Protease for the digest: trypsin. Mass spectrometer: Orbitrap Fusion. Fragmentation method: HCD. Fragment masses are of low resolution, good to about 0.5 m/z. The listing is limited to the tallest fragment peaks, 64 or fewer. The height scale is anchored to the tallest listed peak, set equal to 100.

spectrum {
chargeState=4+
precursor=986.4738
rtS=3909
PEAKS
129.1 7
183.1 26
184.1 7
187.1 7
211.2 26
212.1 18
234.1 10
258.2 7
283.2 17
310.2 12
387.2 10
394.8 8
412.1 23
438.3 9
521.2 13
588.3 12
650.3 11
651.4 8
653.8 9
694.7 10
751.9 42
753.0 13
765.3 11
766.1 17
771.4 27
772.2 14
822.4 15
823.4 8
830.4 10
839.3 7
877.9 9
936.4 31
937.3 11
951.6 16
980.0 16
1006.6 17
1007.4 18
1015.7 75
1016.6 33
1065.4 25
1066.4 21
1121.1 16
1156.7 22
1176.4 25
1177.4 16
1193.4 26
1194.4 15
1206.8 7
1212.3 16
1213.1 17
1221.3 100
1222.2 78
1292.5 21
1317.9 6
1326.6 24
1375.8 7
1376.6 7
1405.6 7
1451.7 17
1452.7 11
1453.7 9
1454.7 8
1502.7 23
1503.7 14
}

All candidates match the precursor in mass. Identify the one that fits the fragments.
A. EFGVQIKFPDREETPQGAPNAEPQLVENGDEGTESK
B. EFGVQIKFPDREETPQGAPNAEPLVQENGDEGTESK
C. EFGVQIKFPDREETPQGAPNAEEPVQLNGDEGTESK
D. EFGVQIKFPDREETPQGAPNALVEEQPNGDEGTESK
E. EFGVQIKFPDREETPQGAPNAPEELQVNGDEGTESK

EFGVQIKFPDREETPQGAPNAEPLVQENGDEGTESK, candidate B. Ion types: b and y; matched: 22 for A, 25 for B, 21 for C, 18 for D and 19 for E.

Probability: 0.98
Matched peaks:
y1-H2O 129.1
y2 234.1
y5 521.2
y6 650.3
y14++ 751.9
y7 765.3
b21+++ 771.4
y8 822.4
y8 M+1 823.4
y9 936.4
y9 M+1 937.3
b16++ 951.6
b17++ 980.0
b18-H2O++ 1006.6
b18++ 1015.7
y10 1065.4
y10 M+1 1066.4
b20++ 1121.1
b21++ 1156.7
y11 1193.4
y11 M+1 1194.4
b22-H2O++ 1212.3
b22++ 1221.3
y12 1292.5
b24++ 1326.6
b25++ 1375.8
y13 1405.6
y14 1502.7
y14 M+1 1503.7